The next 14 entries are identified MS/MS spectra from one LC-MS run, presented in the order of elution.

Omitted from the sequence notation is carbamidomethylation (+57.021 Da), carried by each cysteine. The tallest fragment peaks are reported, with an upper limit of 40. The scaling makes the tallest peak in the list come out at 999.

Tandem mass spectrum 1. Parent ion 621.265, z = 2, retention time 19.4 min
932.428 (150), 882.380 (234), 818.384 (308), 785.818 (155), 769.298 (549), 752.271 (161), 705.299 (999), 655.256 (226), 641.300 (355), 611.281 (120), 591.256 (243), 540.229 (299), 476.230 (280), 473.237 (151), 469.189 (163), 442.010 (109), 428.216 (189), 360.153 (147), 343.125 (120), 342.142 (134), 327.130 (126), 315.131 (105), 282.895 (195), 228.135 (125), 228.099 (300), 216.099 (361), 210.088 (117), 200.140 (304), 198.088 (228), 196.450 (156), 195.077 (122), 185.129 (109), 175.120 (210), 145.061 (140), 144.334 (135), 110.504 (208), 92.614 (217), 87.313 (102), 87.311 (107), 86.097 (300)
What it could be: {"GSTNINDAM[Oxidation]M[Oxidation]R": "99%"}
PTMs: oxidation on M9 and oxidation on M10
Monoisotopic mass: 1240.5176 Da
Bond coverage: 7 of 10
Neutral mass: 1240.515 Da
Interpreted peaks:
932.428 (150) [y8-CH4SO], 882.380 (234) [y7], 818.384 (308) [y7-CH4SO], 785.818 (155) [n/a], 769.298 (549) [y6], 752.271 (161) [y6-NH3], 705.299 (999) [y6-CH4SO], 655.256 (226) [y5], 641.300 (355) [n/a], 611.281 (120) [n/a], 591.256 (243) [y5-CH4SO], 540.229 (299) [y4], 476.230 (280) [y4-CH4SO], 473.237 (151) [b5], 469.189 (163) [y3], 442.010 (109) [n/a], 428.216 (189) [n/a], 360.153 (147) [b4], 343.125 (120) [b4-NH3], 342.142 (134) [b4-H2O], 327.130 (126) [n/a], 315.131 (105) [n/a], 282.895 (195) [n/a], 228.135 (125) [n/a], 228.099 (300) [b3-H2O], 216.099 (361) [n/a], 210.088 (117) [n/a], 200.140 (304) [n/a], 198.088 (228) [n/a], 196.450 (156) [n/a], 195.077 (122) [n/a], 185.129 (109) [n/a], 175.120 (210) [y1], 145.061 (140) [b2], 144.334 (135) [n/a], 110.504 (208) [n/a], 92.614 (217) [n/a], 87.313 (102) [n/a], 87.311 (107) [n/a], 86.097 (300) [imm(L/I)]

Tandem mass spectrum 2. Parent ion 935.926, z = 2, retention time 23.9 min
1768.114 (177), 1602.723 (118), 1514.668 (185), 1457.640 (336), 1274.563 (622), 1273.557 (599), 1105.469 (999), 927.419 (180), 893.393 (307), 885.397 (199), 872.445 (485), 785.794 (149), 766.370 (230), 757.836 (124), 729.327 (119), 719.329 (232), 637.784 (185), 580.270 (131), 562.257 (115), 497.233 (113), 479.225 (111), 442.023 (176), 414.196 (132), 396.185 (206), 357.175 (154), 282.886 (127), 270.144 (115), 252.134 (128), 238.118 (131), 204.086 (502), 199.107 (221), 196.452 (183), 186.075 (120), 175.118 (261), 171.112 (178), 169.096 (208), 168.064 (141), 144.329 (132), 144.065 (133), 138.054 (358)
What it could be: {"TPASGPSPAPDSSPSTGSDR": "99%"}
PTMs: none
Monoisotopic mass: 1869.8341 Da
Bond coverage: 10 of 19
Neutral mass: 1869.837 Da
Interpreted peaks:
1768.114 (177) [n/a], 1602.723 (118) [n/a], 1514.668 (185) [y16], 1457.640 (336) [y15], 1274.563 (622) [y13+i], 1273.557 (599) [y13], 1105.469 (999) [y11], 927.419 (180) [n/a], 893.393 (307) [y9], 885.397 (199) [y19²⁺], 872.445 (485) [n/a], 785.794 (149) [n/a], 766.370 (230) [b9], 757.836 (124) [y16²⁺], 729.327 (119) [y15²⁺], 719.329 (232) [y7], 637.784 (185) [n/a], 580.270 (131) [b7-H2O], 562.257 (115) [n/a], 497.233 (113) [int PASGPS], 479.225 (111) [n/a], 442.023 (176) [n/a], 414.196 (132) [b5], 396.185 (206) [b5-H2O], 357.175 (154) [b4], 282.886 (127) [n/a], 270.144 (115) [b3], 252.134 (128) [b3-H2O], 238.118 (131) [n/a], 204.086 (502) [n/a], 199.107 (221) [b2], 196.452 (183) [n/a], 186.075 (120) [n/a], 175.118 (261) [y1], 171.112 (178) [a2], 169.096 (208) [int PA], 168.064 (141) [n/a], 144.329 (132) [n/a], 144.065 (133) [n/a], 138.054 (358) [n/a]

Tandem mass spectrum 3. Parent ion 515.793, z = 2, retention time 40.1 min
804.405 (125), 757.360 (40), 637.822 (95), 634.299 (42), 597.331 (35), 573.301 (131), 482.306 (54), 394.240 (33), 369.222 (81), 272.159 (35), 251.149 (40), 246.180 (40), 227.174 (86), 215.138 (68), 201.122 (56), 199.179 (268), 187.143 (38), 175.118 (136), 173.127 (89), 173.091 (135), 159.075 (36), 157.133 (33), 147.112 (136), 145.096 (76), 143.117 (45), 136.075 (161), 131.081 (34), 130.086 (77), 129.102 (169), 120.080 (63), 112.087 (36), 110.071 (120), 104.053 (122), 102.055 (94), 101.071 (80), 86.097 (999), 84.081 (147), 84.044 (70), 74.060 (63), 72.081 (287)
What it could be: {"IIAVSDGEVK": "90%"}
PTMs: none
Monoisotopic mass: 1029.5706 Da
Bond coverage: 4 of 9
Neutral mass: 1029.571 Da
Interpreted peaks:
804.405 (125) [y8], 757.360 (40) [n/a], 637.822 (95) [n/a], 634.299 (42) [y6], 597.331 (35) [n/a], 573.301 (131) [n/a], 482.306 (54) [n/a], 394.240 (33) [n/a], 369.222 (81) [n/a], 272.159 (35) [n/a], 251.149 (40) [n/a], 246.180 (40) [y2], 227.174 (86) [b2], 215.138 (68) [n/a], 201.122 (56) [n/a], 199.179 (268) [a2], 187.143 (38) [n/a], 175.118 (136) [n/a], 173.127 (89) [n/a], 173.091 (135) [n/a], 159.075 (36) [n/a], 157.133 (33) [n/a], 147.112 (136) [y1], 145.096 (76) [n/a], 143.117 (45) [n/a], 136.075 (161) [n/a], 131.081 (34) [n/a], 130.086 (77) [y1-NH3], 129.102 (169) [y1-H2O], 120.080 (63) [n/a], 112.087 (36) [n/a], 110.071 (120) [n/a], 104.053 (122) [n/a], 102.055 (94) [imm(E)], 101.071 (80) [n/a], 86.097 (999) [imm(L/I)], 84.081 (147) [imm(K-NH3)], 84.044 (70) [imm(E-H2O)], 74.060 (63) [n/a], 72.081 (287) [imm(V)]

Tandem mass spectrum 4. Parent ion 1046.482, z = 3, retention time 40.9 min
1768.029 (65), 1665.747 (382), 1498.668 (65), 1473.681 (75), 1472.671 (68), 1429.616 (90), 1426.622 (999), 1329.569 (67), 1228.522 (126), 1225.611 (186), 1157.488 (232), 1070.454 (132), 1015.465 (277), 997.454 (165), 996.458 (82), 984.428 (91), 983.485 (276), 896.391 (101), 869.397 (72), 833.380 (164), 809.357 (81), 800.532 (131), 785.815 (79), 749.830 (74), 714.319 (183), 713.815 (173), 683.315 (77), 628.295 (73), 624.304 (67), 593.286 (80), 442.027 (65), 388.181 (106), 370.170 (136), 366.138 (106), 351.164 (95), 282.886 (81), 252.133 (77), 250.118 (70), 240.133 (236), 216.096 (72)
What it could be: {"TASQPSPTSSAPSTTAPAAPTASSSSSETSTER": "90%"}
PTMs: none
Monoisotopic mass: 3136.4280 Da
Bond coverage: 11 of 32
Neutral mass: 3136.424 Da
Interpreted peaks:
1768.029 (65) [n/a], 1665.747 (382) [y17], 1498.668 (65) [n/a], 1473.681 (75) [b16+i], 1472.671 (68) [b16], 1429.616 (90) [n/a], 1426.622 (999) [y14], 1329.569 (67) [y13], 1228.522 (126) [y12], 1225.611 (186) [n/a], 1157.488 (232) [y11], 1070.454 (132) [y10], 1015.465 (277) [b11], 997.454 (165) [b11-H2O], 996.458 (82) [n/a], 984.428 (91) [n/a], 983.485 (276) [n/a], 896.391 (101) [y8], 869.397 (72) [n/a], 833.380 (164) [y17²⁺], 809.357 (81) [y7], 800.532 (131) [n/a], 785.815 (79) [n/a], 749.830 (74) [n/a], 714.319 (183) [y14²⁺+i], 713.815 (173) [y14²⁺], 683.315 (77) [n/a], 628.295 (73) [n/a], 624.304 (67) [n/a], 593.286 (80) [y5], 442.027 (65) [n/a], 388.181 (106) [b4], 370.170 (136) [b4-H2O], 366.138 (106) [n/a], 351.164 (95) [n/a], 282.886 (81) [n/a], 252.133 (77) [n/a], 250.118 (70) [n/a], 240.133 (236) [int APA], 216.096 (72) [int SQ]

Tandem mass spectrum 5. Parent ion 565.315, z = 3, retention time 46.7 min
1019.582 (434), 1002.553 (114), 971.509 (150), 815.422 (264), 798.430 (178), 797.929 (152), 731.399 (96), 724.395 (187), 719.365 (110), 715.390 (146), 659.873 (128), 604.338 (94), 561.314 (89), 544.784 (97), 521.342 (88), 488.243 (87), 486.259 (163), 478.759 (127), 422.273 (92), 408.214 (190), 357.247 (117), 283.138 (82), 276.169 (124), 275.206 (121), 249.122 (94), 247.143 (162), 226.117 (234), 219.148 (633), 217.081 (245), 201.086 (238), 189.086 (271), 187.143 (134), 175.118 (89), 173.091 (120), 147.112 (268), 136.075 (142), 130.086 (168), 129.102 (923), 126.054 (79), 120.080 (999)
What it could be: {"VFEGNKPSNSIVFKK": "99%"}
PTMs: none
Monoisotopic mass: 1692.9199 Da
Bond coverage: 8 of 14
Neutral mass: 1692.923 Da
Interpreted peaks:
1019.582 (434) [y9], 1002.553 (114) [y9-NH3], 971.509 (150) [n/a], 815.422 (264) [n/a], 798.430 (178) [y14²⁺+i], 797.929 (152) [y14²⁺], 731.399 (96) [n/a], 724.395 (187) [y13²⁺], 719.365 (110) [n/a], 715.390 (146) [y13-H2O²⁺], 659.873 (128) [y12²⁺], 604.338 (94) [n/a], 561.314 (89) [n/a], 544.784 (97) [n/a], 521.342 (88) [y4], 488.243 (87) [n/a], 486.259 (163) [n/a], 478.759 (127) [n/a], 422.273 (92) [y3], 408.214 (190) [n/a], 357.247 (117) [n/a], 283.138 (82) [n/a], 276.169 (124) [int FK], 275.206 (121) [y2], 249.122 (94) [n/a], 247.143 (162) [b2], 226.117 (234) [n/a], 219.148 (633) [a2], 217.081 (245) [n/a], 201.086 (238) [n/a], 189.086 (271) [n/a], 187.143 (134) [n/a], 175.118 (89) [n/a], 173.091 (120) [n/a], 147.112 (268) [y1], 136.075 (142) [n/a], 130.086 (168) [y1-NH3], 129.102 (923) [y1-H2O], 126.054 (79) [n/a], 120.080 (999) [imm(F)]

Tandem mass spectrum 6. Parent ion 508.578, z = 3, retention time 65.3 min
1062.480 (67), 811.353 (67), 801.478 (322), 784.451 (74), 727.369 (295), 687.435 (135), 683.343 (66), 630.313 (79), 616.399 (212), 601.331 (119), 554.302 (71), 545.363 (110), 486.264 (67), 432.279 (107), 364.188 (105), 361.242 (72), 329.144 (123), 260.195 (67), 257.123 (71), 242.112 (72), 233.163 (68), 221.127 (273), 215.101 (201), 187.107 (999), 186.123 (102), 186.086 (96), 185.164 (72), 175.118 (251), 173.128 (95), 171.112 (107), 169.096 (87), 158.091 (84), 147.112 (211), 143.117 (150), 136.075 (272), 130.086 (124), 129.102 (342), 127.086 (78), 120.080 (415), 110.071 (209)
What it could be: {"TFNVDTYEEIHR": "90%"}
PTMs: none
Monoisotopic mass: 1522.7052 Da
Bond coverage: 4 of 11
Neutral mass: 1522.712 Da
Interpreted peaks:
1062.480 (67) [y8], 811.353 (67) [n/a], 801.478 (322) [n/a], 784.451 (74) [n/a], 727.369 (295) [n/a], 687.435 (135) [n/a], 683.343 (66) [y5], 630.313 (79) [n/a], 616.399 (212) [n/a], 601.331 (119) [n/a], 554.302 (71) [y4], 545.363 (110) [n/a], 486.264 (67) [n/a], 432.279 (107) [n/a], 364.188 (105) [n/a], 361.242 (72) [n/a], 329.144 (123) [int NVD], 260.195 (67) [n/a], 257.123 (71) [n/a], 242.112 (72) [n/a], 233.163 (68) [n/a], 221.127 (273) [a2], 215.101 (201) [n/a], 187.107 (999) [n/a], 186.123 (102) [n/a], 186.086 (96) [n/a], 185.164 (72) [n/a], 175.118 (251) [y1], 173.128 (95) [n/a], 171.112 (107) [n/a], 169.096 (87) [n/a], 158.091 (84) [y1-NH3], 147.112 (211) [n/a], 143.117 (150) [n/a], 136.075 (272) [imm(Y)], 130.086 (124) [n/a], 129.102 (342) [n/a], 127.086 (78) [n/a], 120.080 (415) [imm(F)], 110.071 (209) [imm(H)]

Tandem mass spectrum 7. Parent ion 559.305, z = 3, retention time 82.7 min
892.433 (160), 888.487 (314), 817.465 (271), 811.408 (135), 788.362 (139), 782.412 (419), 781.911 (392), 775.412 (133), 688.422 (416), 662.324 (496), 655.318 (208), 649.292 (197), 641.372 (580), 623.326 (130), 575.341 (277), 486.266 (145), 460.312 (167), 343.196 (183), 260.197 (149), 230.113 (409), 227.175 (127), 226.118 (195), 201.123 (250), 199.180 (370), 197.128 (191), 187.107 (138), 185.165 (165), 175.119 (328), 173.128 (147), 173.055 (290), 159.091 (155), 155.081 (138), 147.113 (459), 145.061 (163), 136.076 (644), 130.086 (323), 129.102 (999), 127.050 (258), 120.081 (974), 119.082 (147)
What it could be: {"IGFLNDKVEERLDK": "90%"}
PTMs: none
Monoisotopic mass: 1674.8941 Da
Bond coverage: 4 of 13
Neutral mass: 1674.893 Da
Interpreted peaks:
892.433 (160) [n/a], 888.487 (314) [y7], 817.465 (271) [n/a], 811.408 (135) [n/a], 788.362 (139) [n/a], 782.412 (419) [y13²⁺+i], 781.911 (392) [y13²⁺], 775.412 (133) [n/a], 688.422 (416) [n/a], 662.324 (496) [n/a], 655.318 (208) [n/a], 649.292 (197) [n/a], 641.372 (580) [n/a], 623.326 (130) [y10²⁺], 575.341 (277) [n/a], 486.266 (145) [n/a], 460.312 (167) [n/a], 343.196 (183) [int DKV], 260.197 (149) [n/a], 230.113 (409) [n/a], 227.175 (127) [n/a], 226.118 (195) [n/a], 201.123 (250) [n/a], 199.180 (370) [n/a], 197.128 (191) [n/a], 187.107 (138) [n/a], 185.165 (165) [n/a], 175.119 (328) [n/a], 173.128 (147) [n/a], 173.055 (290) [n/a], 159.091 (155) [n/a], 155.081 (138) [n/a], 147.113 (459) [y1], 145.061 (163) [n/a], 136.076 (644) [n/a], 130.086 (323) [y1-NH3], 129.102 (999) [y1-H2O], 127.050 (258) [n/a], 120.081 (974) [imm(F)], 119.082 (147) [n/a]

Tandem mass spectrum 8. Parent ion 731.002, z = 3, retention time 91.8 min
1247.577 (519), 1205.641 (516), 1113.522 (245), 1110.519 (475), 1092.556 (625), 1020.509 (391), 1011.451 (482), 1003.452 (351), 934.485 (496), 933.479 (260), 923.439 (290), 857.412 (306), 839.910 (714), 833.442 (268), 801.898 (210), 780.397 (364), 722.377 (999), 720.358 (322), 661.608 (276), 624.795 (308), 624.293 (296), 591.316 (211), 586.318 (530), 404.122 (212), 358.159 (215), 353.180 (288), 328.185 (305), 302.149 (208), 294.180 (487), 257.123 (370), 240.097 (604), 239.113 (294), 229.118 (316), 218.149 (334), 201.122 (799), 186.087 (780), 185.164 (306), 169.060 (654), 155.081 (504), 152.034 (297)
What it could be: {"GQCDQELIHVCNENSLFK": "90%"}
PTMs: only the fixed ones
Monoisotopic mass: 2189.9834 Da
Bond coverage: 7 of 17
Neutral mass: 2189.984 Da
Interpreted peaks:
1247.577 (519) [y10], 1205.641 (516) [n/a], 1113.522 (245) [n/a], 1110.519 (475) [y9], 1092.556 (625) [n/a], 1020.509 (391) [n/a], 1011.451 (482) [y8], 1003.452 (351) [y16²⁺], 934.485 (496) [n/a], 933.479 (260) [n/a], 923.439 (290) [y15²⁺], 857.412 (306) [y14-NH3²⁺], 839.910 (714) [n/a], 833.442 (268) [n/a], 801.898 (210) [y13²⁺], 780.397 (364) [n/a], 722.377 (999) [n/a], 720.358 (322) [y6-NH3], 661.608 (276) [n/a], 624.795 (308) [y10²⁺+i], 624.293 (296) [y10²⁺], 591.316 (211) [y5-NH3], 586.318 (530) [n/a], 404.122 (212) [int QCD], 358.159 (215) [n/a], 353.180 (288) [n/a], 328.185 (305) [n/a], 302.149 (208) [n/a], 294.180 (487) [y2], 257.123 (370) [n/a], 240.097 (604) [n/a], 239.113 (294) [n/a], 229.118 (316) [n/a], 218.149 (334) [n/a], 201.122 (799) [n/a], 186.087 (780) [b2], 185.164 (306) [n/a], 169.060 (654) [b2-NH3], 155.081 (504) [n/a], 152.034 (297) [n/a]

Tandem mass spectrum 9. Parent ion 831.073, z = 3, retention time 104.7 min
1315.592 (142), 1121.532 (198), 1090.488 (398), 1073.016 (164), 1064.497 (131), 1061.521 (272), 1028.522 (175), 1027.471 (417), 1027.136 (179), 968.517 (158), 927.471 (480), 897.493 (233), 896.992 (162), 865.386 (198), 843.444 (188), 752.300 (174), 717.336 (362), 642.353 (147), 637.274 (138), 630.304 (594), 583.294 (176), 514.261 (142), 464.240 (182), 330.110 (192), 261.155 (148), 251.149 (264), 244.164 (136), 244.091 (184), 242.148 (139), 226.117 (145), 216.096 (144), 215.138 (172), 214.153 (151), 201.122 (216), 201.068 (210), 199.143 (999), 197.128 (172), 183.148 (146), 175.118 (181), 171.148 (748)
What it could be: {"VVIPECHLDLGDDTPLSPEEQK": "90%"}
PTMs: only the fixed ones
Monoisotopic mass: 2490.1948 Da
Bond coverage: 7 of 21
Neutral mass: 2490.197 Da
Interpreted peaks:
1315.592 (142) [y12], 1121.532 (198) [n/a], 1090.488 (398) [y19²⁺], 1073.016 (164) [n/a], 1064.497 (131) [n/a], 1061.521 (272) [n/a], 1028.522 (175) [y9], 1027.471 (417) [n/a], 1027.136 (179) [n/a], 968.517 (158) [n/a], 927.471 (480) [y8], 897.493 (233) [n/a], 896.992 (162) [n/a], 865.386 (198) [n/a], 843.444 (188) [n/a], 752.300 (174) [int PECHLD], 717.336 (362) [y6], 642.353 (147) [n/a], 637.274 (138) [int PECHL], 630.304 (594) [y5], 583.294 (176) [n/a], 514.261 (142) [n/a], 464.240 (182) [y8²⁺], 330.110 (192) [n/a], 261.155 (148) [n/a], 251.149 (264) [int HL], 244.164 (136) [n/a], 244.091 (184) [n/a], 242.148 (139) [n/a], 226.117 (145) [n/a], 216.096 (144) [n/a], 215.138 (172) [n/a], 214.153 (151) [n/a], 201.122 (216) [int LS], 201.068 (210) [n/a], 199.143 (999) [b2], 197.128 (172) [n/a], 183.148 (146) [n/a], 175.118 (181) [n/a], 171.148 (748) [a2]

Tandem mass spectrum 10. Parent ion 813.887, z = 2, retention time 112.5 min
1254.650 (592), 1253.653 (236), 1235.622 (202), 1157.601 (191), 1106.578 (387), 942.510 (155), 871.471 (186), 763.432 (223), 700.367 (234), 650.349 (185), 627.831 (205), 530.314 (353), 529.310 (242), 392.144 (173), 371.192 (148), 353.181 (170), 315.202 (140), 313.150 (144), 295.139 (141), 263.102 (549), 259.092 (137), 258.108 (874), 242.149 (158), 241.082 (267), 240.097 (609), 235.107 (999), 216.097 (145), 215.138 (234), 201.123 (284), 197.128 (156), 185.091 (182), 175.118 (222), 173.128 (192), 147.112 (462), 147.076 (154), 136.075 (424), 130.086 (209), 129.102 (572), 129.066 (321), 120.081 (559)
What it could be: {"DFEEGSAQLQEFVK": "90%"}
PTMs: none
Monoisotopic mass: 1625.7573 Da
Bond coverage: 6 of 13
Neutral mass: 1625.759 Da
Interpreted peaks:
1254.650 (592) [n/a], 1253.653 (236) [n/a], 1235.622 (202) [y11], 1157.601 (191) [n/a], 1106.578 (387) [y10], 942.510 (155) [n/a], 871.471 (186) [n/a], 763.432 (223) [y6], 700.367 (234) [n/a], 650.349 (185) [y5], 627.831 (205) [n/a], 530.314 (353) [n/a], 529.310 (242) [n/a], 392.144 (173) [b3], 371.192 (148) [int LQE], 353.181 (170) [int LQE-H2O], 315.202 (140) [n/a], 313.150 (144) [n/a], 295.139 (141) [n/a], 263.102 (549) [b2], 259.092 (137) [n/a], 258.108 (874) [n/a], 242.149 (158) [n/a], 241.082 (267) [n/a], 240.097 (609) [n/a], 235.107 (999) [a2], 216.097 (145) [int GSA], 215.138 (234) [n/a], 201.123 (284) [n/a], 197.128 (156) [n/a], 185.091 (182) [n/a], 175.118 (222) [n/a], 173.128 (192) [n/a], 147.112 (462) [y1], 147.076 (154) [n/a], 136.075 (424) [n/a], 130.086 (209) [y1-NH3], 129.102 (572) [y1-H2O], 129.066 (321) [n/a], 120.081 (559) [imm(F)]

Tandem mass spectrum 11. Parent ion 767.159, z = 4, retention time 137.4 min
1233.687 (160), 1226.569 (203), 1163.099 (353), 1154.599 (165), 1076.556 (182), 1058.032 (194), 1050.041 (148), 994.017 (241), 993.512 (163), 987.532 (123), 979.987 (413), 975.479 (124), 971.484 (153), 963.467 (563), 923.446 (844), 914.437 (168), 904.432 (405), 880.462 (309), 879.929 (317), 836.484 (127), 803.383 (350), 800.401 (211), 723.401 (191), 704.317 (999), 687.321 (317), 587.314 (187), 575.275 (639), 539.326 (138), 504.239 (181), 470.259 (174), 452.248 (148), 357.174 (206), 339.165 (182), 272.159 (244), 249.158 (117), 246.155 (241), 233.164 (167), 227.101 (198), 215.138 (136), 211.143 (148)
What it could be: {"GLTPTGTLPLGVLSGGRPSLESATVEAEEAR": "90%"}
PTMs: none
Monoisotopic mass: 3064.6041 Da
Bond coverage: 13 of 30
Neutral mass: 3064.607 Da
Interpreted peaks:
1233.687 (160) [n/a], 1226.569 (203) [n/a], 1163.099 (353) [y23²⁺], 1154.599 (165) [n/a], 1076.556 (182) [n/a], 1058.032 (194) [y21²⁺], 1050.041 (148) [n/a], 994.017 (241) [n/a], 993.512 (163) [n/a], 987.532 (123) [n/a], 979.987 (413) [y19²⁺], 975.479 (124) [n/a], 971.484 (153) [n/a], 963.467 (563) [n/a], 923.446 (844) [y18²⁺], 914.437 (168) [y18-H2O²⁺], 904.432 (405) [y8], 880.462 (309) [n/a], 879.929 (317) [y17²⁺], 836.484 (127) [n/a], 803.383 (350) [y7], 800.401 (211) [n/a], 723.401 (191) [b8-H2O], 704.317 (999) [y6], 687.321 (317) [y13-H2O²⁺], 587.314 (187) [n/a], 575.275 (639) [y5], 539.326 (138) [n/a], 504.239 (181) [y4], 470.259 (174) [b5], 452.248 (148) [b5-H2O], 357.174 (206) [int TPTG], 339.165 (182) [n/a], 272.159 (244) [b3], 249.158 (117) [n/a], 246.155 (241) [y2], 233.164 (167) [n/a], 227.101 (198) [n/a], 215.138 (136) [int LT], 211.143 (148) [int LP]

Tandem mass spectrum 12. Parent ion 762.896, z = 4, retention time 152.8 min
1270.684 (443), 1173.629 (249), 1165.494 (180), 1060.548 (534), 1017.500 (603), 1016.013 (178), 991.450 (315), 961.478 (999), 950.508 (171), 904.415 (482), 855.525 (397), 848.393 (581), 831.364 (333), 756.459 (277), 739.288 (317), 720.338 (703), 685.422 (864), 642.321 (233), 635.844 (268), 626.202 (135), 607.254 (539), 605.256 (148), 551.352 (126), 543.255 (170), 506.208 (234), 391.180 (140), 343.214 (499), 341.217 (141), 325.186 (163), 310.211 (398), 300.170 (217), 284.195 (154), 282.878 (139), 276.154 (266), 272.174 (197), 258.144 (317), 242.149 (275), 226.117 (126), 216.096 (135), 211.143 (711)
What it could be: {"EEDHDLPLSEVMTKLEDLVVAPAGVTLK": "90%"}
PTMs: none
Monoisotopic mass: 3047.5737 Da
Bond coverage: 7 of 27
Neutral mass: 3047.555 Da
Interpreted peaks:
1270.684 (443) [n/a], 1173.629 (249) [n/a], 1165.494 (180) [b10], 1060.548 (534) [n/a], 1017.500 (603) [n/a], 1016.013 (178) [n/a], 991.450 (315) [b17²⁺], 961.478 (999) [n/a], 950.508 (171) [n/a], 904.415 (482) [n/a], 855.525 (397) [y9], 848.393 (581) [n/a], 831.364 (333) [n/a], 756.459 (277) [y8], 739.288 (317) [b6], 720.338 (703) [n/a], 685.422 (864) [y7], 642.321 (233) [n/a], 635.844 (268) [n/a], 626.202 (135) [b5], 607.254 (539) [n/a], 605.256 (148) [n/a], 551.352 (126) [n/a], 543.255 (170) [n/a], 506.208 (234) [n/a], 391.180 (140) [n/a], 343.214 (499) [y7²⁺], 341.217 (141) [n/a], 325.186 (163) [int PAGV], 310.211 (398) [n/a], 300.170 (217) [n/a], 284.195 (154) [n/a], 282.878 (139) [n/a], 276.154 (266) [n/a], 272.174 (197) [n/a], 258.144 (317) [int GVT], 242.149 (275) [n/a], 226.117 (126) [int PAG], 216.096 (135) [n/a], 211.143 (711) [n/a]

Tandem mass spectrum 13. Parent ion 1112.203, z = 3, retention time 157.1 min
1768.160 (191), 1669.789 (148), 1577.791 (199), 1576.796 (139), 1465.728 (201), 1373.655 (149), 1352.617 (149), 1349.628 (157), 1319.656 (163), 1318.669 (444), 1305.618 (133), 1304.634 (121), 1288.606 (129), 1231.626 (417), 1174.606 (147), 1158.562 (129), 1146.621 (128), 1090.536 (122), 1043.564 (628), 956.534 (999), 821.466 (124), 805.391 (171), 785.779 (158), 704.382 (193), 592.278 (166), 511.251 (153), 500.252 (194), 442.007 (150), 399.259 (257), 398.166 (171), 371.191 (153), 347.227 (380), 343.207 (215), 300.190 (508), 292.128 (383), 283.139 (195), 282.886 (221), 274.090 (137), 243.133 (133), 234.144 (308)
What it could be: {"SVLVSMGMVDAFDIAMSDFSGMSPANDLVLSK": "90%"}
PTMs: none
Monoisotopic mass: 3333.5641 Da
Bond coverage: 12 of 31
Neutral mass: 3333.587 Da
Interpreted peaks:
1768.160 (191) [n/a], 1669.789 (148) [n/a], 1577.791 (199) [n/a], 1576.796 (139) [n/a], 1465.728 (201) [n/a], 1373.655 (149) [n/a], 1352.617 (149) [b13], 1349.628 (157) [n/a], 1319.656 (163) [n/a], 1318.669 (444) [y13], 1305.618 (133) [n/a], 1304.634 (121) [n/a], 1288.606 (129) [n/a], 1231.626 (417) [y12], 1174.606 (147) [y11], 1158.562 (129) [n/a], 1146.621 (128) [n/a], 1090.536 (122) [b11], 1043.564 (628) [y10], 956.534 (999) [y9], 821.466 (124) [n/a], 805.391 (171) [b8], 785.779 (158) [n/a], 704.382 (193) [n/a], 592.278 (166) [n/a], 511.251 (153) [int PANDL], 500.252 (194) [n/a], 442.007 (150) [n/a], 399.259 (257) [b4], 398.166 (171) [int PAND], 371.191 (153) [n/a], 347.227 (380) [y3], 343.207 (215) [n/a], 300.190 (508) [b3], 292.128 (383) [int FSG], 283.139 (195) [int PAN], 282.886 (221) [n/a], 274.090 (137) [n/a], 243.133 (133) [n/a], 234.144 (308) [y2]

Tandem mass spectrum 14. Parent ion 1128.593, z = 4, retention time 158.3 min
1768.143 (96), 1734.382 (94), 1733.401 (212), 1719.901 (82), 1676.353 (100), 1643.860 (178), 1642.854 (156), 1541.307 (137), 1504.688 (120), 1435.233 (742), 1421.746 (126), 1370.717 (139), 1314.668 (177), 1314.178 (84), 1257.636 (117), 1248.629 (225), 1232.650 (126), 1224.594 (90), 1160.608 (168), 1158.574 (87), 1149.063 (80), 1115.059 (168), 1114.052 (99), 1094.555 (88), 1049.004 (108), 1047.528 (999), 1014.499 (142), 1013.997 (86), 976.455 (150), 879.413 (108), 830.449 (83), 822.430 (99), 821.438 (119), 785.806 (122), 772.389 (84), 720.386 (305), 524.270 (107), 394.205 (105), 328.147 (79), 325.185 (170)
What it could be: {"FYVEGLRFPDRDFDGLVSISLSLLEPINSALPETPIFTDK": "90%"}
PTMs: none
Monoisotopic mass: 4510.3312 Da
Bond coverage: 12 of 39
Neutral mass: 4510.343 Da
Interpreted peaks:
1768.143 (96) [n/a], 1734.382 (94) [n/a], 1733.401 (212) [n/a], 1719.901 (82) [n/a], 1676.353 (100) [b30²⁺], 1643.860 (178) [y15+i], 1642.854 (156) [y15], 1541.307 (137) [n/a], 1504.688 (120) [n/a], 1435.233 (742) [b25²⁺], 1421.746 (126) [n/a], 1370.717 (139) [b24²⁺], 1314.668 (177) [b23²⁺+i], 1314.178 (84) [b23²⁺], 1257.636 (117) [b22²⁺], 1248.629 (225) [b22-H2O²⁺], 1232.650 (126) [n/a], 1224.594 (90) [b10], 1160.608 (168) [y10], 1158.574 (87) [n/a], 1149.063 (80) [b20-NH3²⁺], 1115.059 (168) [n/a], 1114.052 (99) [b19²⁺], 1094.555 (88) [n/a], 1049.004 (108) [b18-NH3²⁺], 1047.528 (999) [y9], 1014.499 (142) [b17²⁺+i], 1013.997 (86) [b17²⁺], 976.455 (150) [n/a], 879.413 (108) [b14²⁺], 830.449 (83) [n/a], 822.430 (99) [n/a], 821.438 (119) [y7], 785.806 (122) [n/a], 772.389 (84) [n/a], 720.386 (305) [y6], 524.270 (107) [y9²⁺], 394.205 (105) [n/a], 328.147 (79) [int PET], 325.185 (170) [int PIN]

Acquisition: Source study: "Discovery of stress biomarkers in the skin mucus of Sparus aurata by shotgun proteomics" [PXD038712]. The sample material stems from Sparus aurata. Experimental condition: material: skin mucus; treatment: hypoxia. Enzyme: trypsin. The experiment used Q Exactive as its mass spectrometer.